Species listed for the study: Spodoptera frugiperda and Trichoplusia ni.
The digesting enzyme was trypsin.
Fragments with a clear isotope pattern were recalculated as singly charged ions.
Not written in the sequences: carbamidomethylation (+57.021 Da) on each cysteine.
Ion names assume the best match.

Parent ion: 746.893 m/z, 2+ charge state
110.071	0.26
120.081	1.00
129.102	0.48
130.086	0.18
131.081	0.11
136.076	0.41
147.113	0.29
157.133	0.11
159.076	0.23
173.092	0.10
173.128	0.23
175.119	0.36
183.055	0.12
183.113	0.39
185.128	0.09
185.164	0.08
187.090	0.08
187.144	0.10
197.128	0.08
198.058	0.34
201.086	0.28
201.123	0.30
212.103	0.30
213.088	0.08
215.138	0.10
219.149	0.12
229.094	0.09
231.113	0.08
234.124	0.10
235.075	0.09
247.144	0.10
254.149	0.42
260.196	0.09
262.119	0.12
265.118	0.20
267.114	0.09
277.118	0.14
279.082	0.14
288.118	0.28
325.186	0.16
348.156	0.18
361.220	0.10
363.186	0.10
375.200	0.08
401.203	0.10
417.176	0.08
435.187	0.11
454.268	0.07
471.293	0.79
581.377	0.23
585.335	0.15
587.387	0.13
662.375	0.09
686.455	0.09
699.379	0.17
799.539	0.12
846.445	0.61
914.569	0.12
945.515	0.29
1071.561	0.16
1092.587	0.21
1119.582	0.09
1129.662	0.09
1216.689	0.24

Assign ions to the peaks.
147.11 = y1 +K; 260.20 = y2 +I; 471.29 = y4 +PN; 585.34 = y5 +N; 699.38 = y6 +N; 846.45 = y7 +F; 945.52 = y8 +V; 1092.59 = y9 +F; 201.12 = b2 +LS; 401.20 = b4 +AE; 129.10 = y1-H2O; 130.09 = y1-NH3; 454.27 = y4-NH3; 183.11 = b2-H2O; 254.15 = b3-H2O; 173.13 = a2; 131.08 = int(SA-CO); 159.08 = int(SA); 173.09 = int(AE-CO); 201.09 = int(AE); 212.10 = int(NP); 219.15 = int(FV-CO); 229.09 = int(NN); 234.12 = int(FN-CO); 247.14 = int(FV); 262.12 = int(FN); 277.12 = int(EF); 288.12 = int(SAE); 325.19 = int(PNI); 348.16 = int(AEF); 435.19 = int(SAEF); 120.08 = imm F

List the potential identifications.
1. LSAEFVFNNPNIK (99%)

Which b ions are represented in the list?
b2 and b4.

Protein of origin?
Iron-sulfur cluster assembly 1 homolog, mitochondrial (A0A1B3P5F2, Spodoptera frugiperda), residues 108 to 120 (not unique: other genes encoding it, 2).